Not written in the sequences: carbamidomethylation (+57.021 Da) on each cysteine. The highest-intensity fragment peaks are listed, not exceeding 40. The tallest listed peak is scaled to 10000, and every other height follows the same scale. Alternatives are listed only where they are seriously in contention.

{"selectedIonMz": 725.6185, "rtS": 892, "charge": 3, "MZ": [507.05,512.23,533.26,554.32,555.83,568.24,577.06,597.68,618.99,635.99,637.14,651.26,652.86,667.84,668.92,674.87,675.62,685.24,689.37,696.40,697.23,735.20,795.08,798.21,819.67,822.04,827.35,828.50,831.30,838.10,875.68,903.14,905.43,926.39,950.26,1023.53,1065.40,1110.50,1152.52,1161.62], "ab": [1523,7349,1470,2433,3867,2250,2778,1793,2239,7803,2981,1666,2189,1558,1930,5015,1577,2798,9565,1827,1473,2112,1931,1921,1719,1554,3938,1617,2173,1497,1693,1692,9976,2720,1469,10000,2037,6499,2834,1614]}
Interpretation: CGCKNDAVCSPVDGSCTCK
Confidence: 0.90
Other possibilities: none
PTMs: only the fixed ones | Intensity explained: 60% | Bonds covered: 8 of 18 | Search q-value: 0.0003 | Protein match: Multiple epidermal growth factor-like domains protein 10 (MEGF10, Q96KG7) | Taxon: Homo sapiens | Observed mass: 2173.834 Da
Explained peaks: 512.23: y9++ | 533.26: b9++ | 555.83: y10++ | 568.24: y4 | 577.06: b10++ | 635.99: y11++ | 674.87: b12++ | 685.24: y12++ | 735.20: b6 | 827.35: y7 | 828.50: y7 isotope | 905.43: b8 | 926.39: y8 | 1023.53: y9 | 1065.40: b9 | 1110.50: y10 | 1152.52: b10

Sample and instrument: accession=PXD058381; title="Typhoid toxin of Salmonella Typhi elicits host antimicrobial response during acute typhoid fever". The sample was obtained from Homo sapiens. Sample details: material: blood plasma, immunodepleted of 14 abundant proteins. The digest was prepared with trypsin. The instrument was LTQ Orbitrap Elite, and the fragmentation method was CID. The fragment scans are low resolution (about ±0.5 m/z).